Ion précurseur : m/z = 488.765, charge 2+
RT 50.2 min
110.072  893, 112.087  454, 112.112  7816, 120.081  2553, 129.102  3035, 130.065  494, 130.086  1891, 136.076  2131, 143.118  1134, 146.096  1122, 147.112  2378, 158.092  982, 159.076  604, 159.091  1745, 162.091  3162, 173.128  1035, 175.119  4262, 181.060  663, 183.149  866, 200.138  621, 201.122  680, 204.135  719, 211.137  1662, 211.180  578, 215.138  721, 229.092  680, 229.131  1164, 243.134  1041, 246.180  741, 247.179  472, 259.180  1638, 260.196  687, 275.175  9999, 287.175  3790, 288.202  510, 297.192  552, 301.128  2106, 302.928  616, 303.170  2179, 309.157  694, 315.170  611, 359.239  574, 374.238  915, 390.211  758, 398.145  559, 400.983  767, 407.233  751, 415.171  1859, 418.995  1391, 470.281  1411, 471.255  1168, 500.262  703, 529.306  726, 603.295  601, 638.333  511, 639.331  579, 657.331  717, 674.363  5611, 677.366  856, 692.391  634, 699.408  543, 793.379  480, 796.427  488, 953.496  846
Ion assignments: 147.112 y1+; 260.196 y2+; 374.238 y3+; 674.363 y5+; 303.170 b2+; 603.295 b4+; 129.102 y1-H2O+; 130.086 y1-NH3+; 471.255 y4-NH3+; 657.331 y5-NH3+; 162.091 a1+; 275.175 a2+; 415.171 int(WNN); 136.076 imm. Y; 159.091 imm. W
Proposed peptide: (+26)-YLWNNIK
Assignment confidence: more likely than not, 80%
Other candidates: something unlisted - less likely, 20%
Measured neutral mass: 975.515 Da

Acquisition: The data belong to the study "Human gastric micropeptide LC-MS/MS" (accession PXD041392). Species of origin: Homo sapiens. Experimental condition: extract: 3-10 kDa ultrafiltration fraction. Digestion enzyme: trypsin. The mass spectrometer used was Orbitrap Fusion Lumos, with HCD as the fragmentation method.